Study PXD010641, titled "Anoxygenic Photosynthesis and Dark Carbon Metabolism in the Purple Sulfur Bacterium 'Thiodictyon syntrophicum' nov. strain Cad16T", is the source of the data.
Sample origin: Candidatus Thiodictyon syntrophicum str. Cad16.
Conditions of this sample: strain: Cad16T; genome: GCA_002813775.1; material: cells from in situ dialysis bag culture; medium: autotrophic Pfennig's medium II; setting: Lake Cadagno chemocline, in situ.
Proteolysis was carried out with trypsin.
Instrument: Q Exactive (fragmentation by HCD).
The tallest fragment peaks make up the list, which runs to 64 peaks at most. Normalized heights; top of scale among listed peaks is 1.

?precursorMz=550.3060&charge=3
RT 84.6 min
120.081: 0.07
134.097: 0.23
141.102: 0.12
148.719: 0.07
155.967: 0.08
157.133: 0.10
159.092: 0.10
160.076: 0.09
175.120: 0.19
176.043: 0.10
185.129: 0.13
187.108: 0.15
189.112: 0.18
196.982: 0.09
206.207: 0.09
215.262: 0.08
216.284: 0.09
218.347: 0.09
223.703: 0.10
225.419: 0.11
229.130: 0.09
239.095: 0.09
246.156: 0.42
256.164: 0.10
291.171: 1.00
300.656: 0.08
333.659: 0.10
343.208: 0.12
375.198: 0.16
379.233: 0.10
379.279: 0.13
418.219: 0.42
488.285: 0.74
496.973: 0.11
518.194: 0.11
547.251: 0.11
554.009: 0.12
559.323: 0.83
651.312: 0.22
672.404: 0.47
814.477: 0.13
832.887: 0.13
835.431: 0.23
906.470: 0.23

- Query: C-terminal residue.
  Arginine, symbol R.

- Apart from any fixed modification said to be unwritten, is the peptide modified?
  No.

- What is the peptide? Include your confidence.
  GHVEEVLAAALALEAR
Reliability: 99%

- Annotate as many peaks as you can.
  175.120: y_1, 246.156: y_2, 375.198: y_3, 488.285: y_4, 559.323: y_5, 672.404: y_6, 814.477: y_8, 651.312: b_6, 835.431: b_8, 418.219: b_8^2, 906.470: b_9, 229.130: y_2-NH3, 157.133: internal LA-CO, 185.129: internal LA, 256.164: internal LAA

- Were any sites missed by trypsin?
  The peptide contains none.

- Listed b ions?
  b6, b8 and b9.

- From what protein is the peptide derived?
  thioredoxin-dependent peroxiredoxin (THSYN_07415, A0A2K8U5G8), residues 142 to 157.

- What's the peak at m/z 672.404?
  m/z 672.404 is due to y_6, that is, the last 6 residues (LALEAR), charge 1+.